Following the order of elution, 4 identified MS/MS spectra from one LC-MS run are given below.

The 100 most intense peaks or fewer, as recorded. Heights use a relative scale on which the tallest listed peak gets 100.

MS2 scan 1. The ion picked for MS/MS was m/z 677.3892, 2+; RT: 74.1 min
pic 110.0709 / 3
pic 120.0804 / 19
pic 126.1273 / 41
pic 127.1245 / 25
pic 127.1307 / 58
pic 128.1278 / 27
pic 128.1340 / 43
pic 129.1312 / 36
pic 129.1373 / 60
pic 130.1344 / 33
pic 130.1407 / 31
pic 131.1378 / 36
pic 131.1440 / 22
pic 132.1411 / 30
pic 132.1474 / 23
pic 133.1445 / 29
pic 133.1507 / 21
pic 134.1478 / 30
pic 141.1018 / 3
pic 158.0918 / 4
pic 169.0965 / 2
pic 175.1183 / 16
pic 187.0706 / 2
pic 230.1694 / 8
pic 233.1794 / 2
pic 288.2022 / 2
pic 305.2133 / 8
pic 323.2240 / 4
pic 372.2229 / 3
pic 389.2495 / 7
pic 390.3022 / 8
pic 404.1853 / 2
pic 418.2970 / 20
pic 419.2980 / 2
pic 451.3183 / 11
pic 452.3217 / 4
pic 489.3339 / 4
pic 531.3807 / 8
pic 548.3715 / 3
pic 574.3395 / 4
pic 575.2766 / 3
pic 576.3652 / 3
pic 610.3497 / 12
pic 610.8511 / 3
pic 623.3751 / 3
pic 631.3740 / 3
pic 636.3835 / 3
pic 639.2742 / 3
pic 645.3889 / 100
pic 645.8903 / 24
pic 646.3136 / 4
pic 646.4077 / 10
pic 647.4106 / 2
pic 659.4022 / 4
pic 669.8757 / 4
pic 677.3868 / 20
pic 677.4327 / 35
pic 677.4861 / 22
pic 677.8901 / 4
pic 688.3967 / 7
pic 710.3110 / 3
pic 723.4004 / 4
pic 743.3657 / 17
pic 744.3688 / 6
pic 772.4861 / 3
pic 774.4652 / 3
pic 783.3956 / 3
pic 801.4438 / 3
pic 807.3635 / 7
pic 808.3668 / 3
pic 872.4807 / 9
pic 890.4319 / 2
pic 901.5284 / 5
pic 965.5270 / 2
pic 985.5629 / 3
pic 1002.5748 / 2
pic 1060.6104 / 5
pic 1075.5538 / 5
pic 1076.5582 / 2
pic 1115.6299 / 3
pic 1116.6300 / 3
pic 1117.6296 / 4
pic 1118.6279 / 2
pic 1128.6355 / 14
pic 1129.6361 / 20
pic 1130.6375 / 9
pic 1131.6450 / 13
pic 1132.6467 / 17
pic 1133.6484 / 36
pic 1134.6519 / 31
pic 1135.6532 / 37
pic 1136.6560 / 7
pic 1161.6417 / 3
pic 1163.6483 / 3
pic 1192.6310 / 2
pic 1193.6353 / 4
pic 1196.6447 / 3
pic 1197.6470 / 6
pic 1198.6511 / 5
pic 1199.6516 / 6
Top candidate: [TMTpro]-LASM[Oxidation]LETLR
Estimated confidence: 90%
Next best: none in contention
Modifications: a TMTpro tag on the N-terminus and oxidation on M4
Calculated monoisotopic mass: 1352.7658 Da
Explained intensity: 63%
Species: Homo sapiens
Fragment assignments: 126.1273 reporter ion; 127.1245 reporter ion; 127.1307 reporter ion; 128.1278 reporter ion; 128.1340 reporter ion; 129.1312 reporter ion; 129.1373 reporter ion; 130.1344 reporter ion; 130.1407 reporter ion; 131.1378 reporter ion; 131.1440 reporter ion; 132.1411 reporter ion; 132.1474 reporter ion; 133.1445 reporter ion; 133.1507 reporter ion; 134.1478 reporter ion; 158.0918 y1-NH3+; 175.1183 y1+; 288.2022 y2+; 305.2133 intact tag; 372.2229 y3-NH3+; 389.2495 y3+; 390.3022 a1+; 418.2970 b1+; 419.2980 b1+ isotope; 489.3339 b2+; 548.3715 a3+; 576.3652 b3+; 631.3740 y5+; 645.3889 parent-CH4SO++; 645.8903 parent-CH4SO++ isotope; 659.4022 b4-CH4SO+; 677.3868 parent++; 677.8901 parent++ isotope; 723.4004 b4+; 772.4861 b5-CH4SO+; 801.4438 y7-CH4SO+; 872.4807 y8-CH4SO+; 901.5284 b6-CH4SO+; 965.5270 b6+; 1002.5748 b7-CH4SO+; 1161.6417 b8-H2O+

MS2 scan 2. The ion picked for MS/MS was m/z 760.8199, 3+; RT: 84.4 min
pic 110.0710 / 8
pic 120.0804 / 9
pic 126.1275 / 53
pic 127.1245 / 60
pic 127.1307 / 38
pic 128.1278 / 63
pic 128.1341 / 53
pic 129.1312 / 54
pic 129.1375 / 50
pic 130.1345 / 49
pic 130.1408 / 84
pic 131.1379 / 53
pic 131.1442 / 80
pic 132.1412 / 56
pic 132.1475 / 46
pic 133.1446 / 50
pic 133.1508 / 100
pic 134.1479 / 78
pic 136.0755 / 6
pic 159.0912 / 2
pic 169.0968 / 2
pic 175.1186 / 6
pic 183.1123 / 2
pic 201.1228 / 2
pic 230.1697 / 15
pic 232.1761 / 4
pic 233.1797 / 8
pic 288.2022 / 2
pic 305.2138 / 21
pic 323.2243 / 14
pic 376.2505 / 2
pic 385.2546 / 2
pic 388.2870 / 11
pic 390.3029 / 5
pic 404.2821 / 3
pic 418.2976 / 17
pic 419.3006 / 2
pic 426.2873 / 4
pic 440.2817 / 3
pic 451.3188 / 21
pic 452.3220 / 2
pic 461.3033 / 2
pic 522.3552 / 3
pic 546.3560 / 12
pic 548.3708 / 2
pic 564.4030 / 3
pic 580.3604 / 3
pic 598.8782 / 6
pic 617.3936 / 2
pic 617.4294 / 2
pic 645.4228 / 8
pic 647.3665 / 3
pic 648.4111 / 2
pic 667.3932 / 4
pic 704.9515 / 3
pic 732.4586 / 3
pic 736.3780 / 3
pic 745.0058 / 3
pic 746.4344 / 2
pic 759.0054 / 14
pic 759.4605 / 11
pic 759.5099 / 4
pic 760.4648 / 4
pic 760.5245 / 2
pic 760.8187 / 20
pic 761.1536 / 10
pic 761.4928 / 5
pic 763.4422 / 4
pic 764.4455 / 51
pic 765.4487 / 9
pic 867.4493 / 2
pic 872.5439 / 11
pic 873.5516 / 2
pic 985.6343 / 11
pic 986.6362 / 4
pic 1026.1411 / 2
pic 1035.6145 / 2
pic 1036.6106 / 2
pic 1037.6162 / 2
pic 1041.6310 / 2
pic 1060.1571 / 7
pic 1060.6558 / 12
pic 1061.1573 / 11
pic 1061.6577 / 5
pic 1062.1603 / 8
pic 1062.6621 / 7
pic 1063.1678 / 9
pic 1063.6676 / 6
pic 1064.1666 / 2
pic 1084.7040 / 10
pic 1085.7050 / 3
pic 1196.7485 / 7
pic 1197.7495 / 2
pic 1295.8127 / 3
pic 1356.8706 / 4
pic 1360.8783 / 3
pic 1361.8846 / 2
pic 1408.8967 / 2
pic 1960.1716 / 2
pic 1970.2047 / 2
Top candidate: [TMTpro]-LQVNLLVK[TMTpro]PSEK[TMTpro]
Estimated confidence: 99%
Next best: none in contention
Modifications: a TMTpro tag on the N-terminus, a TMTpro tag on K8 and a TMTpro tag on K12
Calculated monoisotopic mass: 2279.4398 Da
Explained intensity: 84%
Species: Homo sapiens
Fragment assignments: 126.1275 reporter ion; 127.1245 reporter ion; 127.1307 reporter ion; 128.1278 reporter ion; 128.1341 reporter ion; 129.1312 reporter ion; 129.1375 reporter ion; 130.1345 reporter ion; 130.1408 reporter ion; 131.1379 reporter ion; 131.1442 reporter ion; 132.1412 reporter ion; 132.1475 reporter ion; 133.1446 reporter ion; 133.1508 reporter ion; 134.1479 reporter ion; 305.2138 intact tag; 390.3029 a1+; 418.2976 b1+; 419.3006 b1+ isotope; 451.3188 y1+; 452.3220 y1+ isotope; 546.3560 b2+; 580.3604 y2+; 598.8782 y5++; 617.3936 int(K[TMTpro]PS); 617.4294 a3+; 645.4228 b3+; 648.4111 y6++; 667.3932 y3+; 704.9515 y7++; 746.4344 y4-H2O+; 759.0054 b8++; 759.5099 b8++ isotope; 760.8187 parent+++; 761.1536 parent+++ isotope; 761.4928 parent+++ 2nd isotope; 764.4455 y4+; 765.4487 y4+ isotope; 872.5439 b5+; 873.5516 b5+ isotope; 985.6343 b6+; 986.6362 b6+ isotope; 1084.7040 b7+; 1085.7050 b7+ isotope; 1196.7485 y5+; 1197.7495 y5+ isotope; 1295.8127 y6+; 1408.8967 y7+

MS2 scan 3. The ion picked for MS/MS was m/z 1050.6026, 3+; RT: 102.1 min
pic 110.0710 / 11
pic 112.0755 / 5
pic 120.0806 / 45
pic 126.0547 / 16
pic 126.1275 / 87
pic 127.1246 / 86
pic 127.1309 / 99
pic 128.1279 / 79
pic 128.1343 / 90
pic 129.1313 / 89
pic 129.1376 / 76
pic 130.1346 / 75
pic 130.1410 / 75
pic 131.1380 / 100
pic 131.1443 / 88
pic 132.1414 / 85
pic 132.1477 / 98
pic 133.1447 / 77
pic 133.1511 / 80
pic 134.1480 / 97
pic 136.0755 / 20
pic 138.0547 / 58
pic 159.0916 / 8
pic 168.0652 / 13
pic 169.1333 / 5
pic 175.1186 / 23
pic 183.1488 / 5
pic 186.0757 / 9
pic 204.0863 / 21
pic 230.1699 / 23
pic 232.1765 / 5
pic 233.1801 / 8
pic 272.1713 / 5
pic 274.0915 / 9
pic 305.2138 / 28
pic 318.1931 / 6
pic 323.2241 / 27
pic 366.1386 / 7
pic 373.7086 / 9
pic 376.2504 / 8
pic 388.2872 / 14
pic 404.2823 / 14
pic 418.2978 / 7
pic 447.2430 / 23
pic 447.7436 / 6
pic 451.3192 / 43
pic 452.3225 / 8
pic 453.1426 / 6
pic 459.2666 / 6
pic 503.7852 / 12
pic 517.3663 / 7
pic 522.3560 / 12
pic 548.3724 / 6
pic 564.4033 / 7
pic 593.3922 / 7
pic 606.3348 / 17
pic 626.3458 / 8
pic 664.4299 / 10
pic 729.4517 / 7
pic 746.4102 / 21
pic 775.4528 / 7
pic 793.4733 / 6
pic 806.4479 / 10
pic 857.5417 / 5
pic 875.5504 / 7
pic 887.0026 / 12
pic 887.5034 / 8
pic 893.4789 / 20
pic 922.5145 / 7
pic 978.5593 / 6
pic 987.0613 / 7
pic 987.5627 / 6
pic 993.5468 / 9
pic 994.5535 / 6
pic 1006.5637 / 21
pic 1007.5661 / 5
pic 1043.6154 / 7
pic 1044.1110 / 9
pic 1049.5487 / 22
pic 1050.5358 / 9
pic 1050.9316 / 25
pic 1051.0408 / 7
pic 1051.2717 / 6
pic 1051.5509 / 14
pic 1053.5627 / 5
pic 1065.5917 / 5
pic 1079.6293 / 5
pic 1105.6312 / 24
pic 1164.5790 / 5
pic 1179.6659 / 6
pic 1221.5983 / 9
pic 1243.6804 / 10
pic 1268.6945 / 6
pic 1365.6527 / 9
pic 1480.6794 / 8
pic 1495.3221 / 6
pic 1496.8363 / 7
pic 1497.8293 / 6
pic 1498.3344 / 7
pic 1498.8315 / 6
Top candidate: [TMTpro]-VLEELHK[TMTpro]AEDSLLAAEEAAAK[TMTpro]
Estimated confidence: 99%
Next best: none in contention
Modifications: a TMTpro tag on the N-terminus, a TMTpro tag on K7 and a TMTpro tag on K21
Calculated monoisotopic mass: 3148.7801 Da
Explained intensity: 69%
Species: Homo sapiens
Fragment assignments: 110.0710 imm. H; 126.1275 reporter ion; 127.1246 reporter ion; 127.1309 reporter ion; 128.1279 reporter ion; 128.1343 reporter ion; 129.1313 reporter ion; 129.1376 reporter ion; 130.1346 reporter ion; 130.1410 reporter ion; 131.1380 reporter ion; 131.1443 reporter ion; 132.1414 reporter ion; 132.1477 reporter ion; 133.1447 reporter ion; 133.1511 reporter ion; 134.1480 reporter ion; 305.2138 intact tag; 404.2823 b1+; 451.3192 y1+; 452.3225 y1+ isotope; 517.3663 b2+; 522.3560 y2+; 593.3922 y3+; 664.4299 y4+; 729.4517 b7++; 775.4528 b4+; 793.4733 y5+; 887.0026 b10++; 887.5034 b10++ isotope; 922.5145 y6+; 987.0613 b12++; 987.5627 b12++ isotope; 993.5468 y7+; 994.5535 y7+ isotope; 1105.6312 b15-H2O++; 1179.6659 y17-NH3++; 1243.6804 b17++

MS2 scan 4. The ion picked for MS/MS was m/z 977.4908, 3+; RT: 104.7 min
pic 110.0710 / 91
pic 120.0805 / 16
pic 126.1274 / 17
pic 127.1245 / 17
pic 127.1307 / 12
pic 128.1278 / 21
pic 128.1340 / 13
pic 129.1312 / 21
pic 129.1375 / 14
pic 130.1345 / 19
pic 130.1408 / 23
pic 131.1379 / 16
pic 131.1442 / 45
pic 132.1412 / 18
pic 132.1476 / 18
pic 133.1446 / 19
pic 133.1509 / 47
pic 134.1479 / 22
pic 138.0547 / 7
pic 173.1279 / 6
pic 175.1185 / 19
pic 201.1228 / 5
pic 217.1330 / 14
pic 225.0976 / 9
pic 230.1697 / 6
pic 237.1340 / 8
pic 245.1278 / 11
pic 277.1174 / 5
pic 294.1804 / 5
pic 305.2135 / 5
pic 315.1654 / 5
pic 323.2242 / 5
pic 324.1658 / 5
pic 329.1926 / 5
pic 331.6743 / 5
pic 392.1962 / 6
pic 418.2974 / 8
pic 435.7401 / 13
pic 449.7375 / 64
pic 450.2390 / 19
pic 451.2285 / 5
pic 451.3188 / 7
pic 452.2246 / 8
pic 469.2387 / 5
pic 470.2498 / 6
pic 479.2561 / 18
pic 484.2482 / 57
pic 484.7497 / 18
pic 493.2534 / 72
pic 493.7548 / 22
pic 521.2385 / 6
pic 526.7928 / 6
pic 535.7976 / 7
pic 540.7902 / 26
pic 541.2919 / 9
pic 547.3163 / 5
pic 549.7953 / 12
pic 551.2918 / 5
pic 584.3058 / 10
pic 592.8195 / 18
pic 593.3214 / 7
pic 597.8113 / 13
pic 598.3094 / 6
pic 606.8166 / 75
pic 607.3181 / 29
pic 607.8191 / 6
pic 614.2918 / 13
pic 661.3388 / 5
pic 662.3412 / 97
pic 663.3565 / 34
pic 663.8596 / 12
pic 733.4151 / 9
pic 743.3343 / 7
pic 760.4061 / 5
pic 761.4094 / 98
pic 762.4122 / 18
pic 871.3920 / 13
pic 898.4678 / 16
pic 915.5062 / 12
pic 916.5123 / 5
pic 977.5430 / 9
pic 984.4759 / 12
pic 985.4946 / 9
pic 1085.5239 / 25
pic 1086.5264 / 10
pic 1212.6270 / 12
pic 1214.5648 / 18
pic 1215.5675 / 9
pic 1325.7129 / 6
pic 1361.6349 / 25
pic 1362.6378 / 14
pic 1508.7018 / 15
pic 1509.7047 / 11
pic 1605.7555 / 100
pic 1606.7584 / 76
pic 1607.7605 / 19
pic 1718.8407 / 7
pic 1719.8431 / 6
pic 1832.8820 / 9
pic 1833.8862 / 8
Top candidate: [TMTpro]-NQDVHSINLPFFETLQEYFER
Estimated confidence: 99%
Next best: none in contention
Modifications: a TMTpro tag on the N-terminus
Calculated monoisotopic mass: 2929.4571 Da
Explained intensity: 91%
Species: Homo sapiens
Fragment assignments: 110.0710 imm. H; 120.0805 imm. F; 126.1274 reporter ion; 127.1245 reporter ion; 127.1307 reporter ion; 128.1278 reporter ion; 128.1340 reporter ion; 129.1312 reporter ion; 129.1375 reporter ion; 130.1345 reporter ion; 130.1408 reporter ion; 131.1379 reporter ion; 131.1442 reporter ion; 132.1412 reporter ion; 132.1476 reporter ion; 133.1446 reporter ion; 133.1509 reporter ion; 134.1479 reporter ion; 173.1279 int(SI-CO); 175.1185 y1+; 201.1228 int(SI); 217.1330 int(PF-CO); 225.0976 int(HS); 237.1340 int(VH); 245.1278 int(PF); 277.1174 int(FE); 305.2135 intact tag; 315.1654 int(SIN); 324.1658 int(VHS); 392.1962 int(PFF); 449.7375 b5++; 450.2390 b5++ isotope; 451.2285 y3+; 452.2246 int(HSIN); 484.2482 b6-H2O++; 484.7497 b6-H2O++ isotope; 493.2534 b6++; 493.7548 b6++ isotope; 521.2385 int(PFFE); 540.7902 b7-H2O++; 541.2919 b7-H2O++ isotope; 547.3163 b2+; 549.7953 b7++; 597.8113 b8-H2O++; 598.3094 b8-H2O++ isotope; 606.8166 b8++; 607.3181 b8++ isotope; 607.8191 b8++ 2nd isotope; 614.2918 y4+; 662.3412 b3+; 663.3565 b9++; 663.8596 b9++ isotope; 733.4151 a4+; 743.3343 y5+; 761.4094 b4+; 762.4122 b4+ isotope; 871.3920 y6+; 898.4678 b5+; 984.4759 y7+; 985.4946 b6+; 1085.5239 y8+; 1086.5264 y8+ isotope; 1212.6270 b8+; 1214.5648 y9+; 1215.5675 y9+ isotope; 1325.7129 b9+; 1361.6349 y10+; 1362.6378 y10+ isotope; 1508.7018 y11+; 1509.7047 y11+ isotope; 1605.7555 y12+; 1606.7584 y12+ isotope; 1607.7605 y12+ 2nd isotope; 1718.8407 y13+; 1719.8431 y13+ isotope; 1832.8820 y14+; 1833.8862 y14+ isotope

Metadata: The sample was obtained from Homo sapiens. The proteins were cleaved with trypsin. Instrument used: Orbitrap Exploris 480. Fragmentation used: HCD.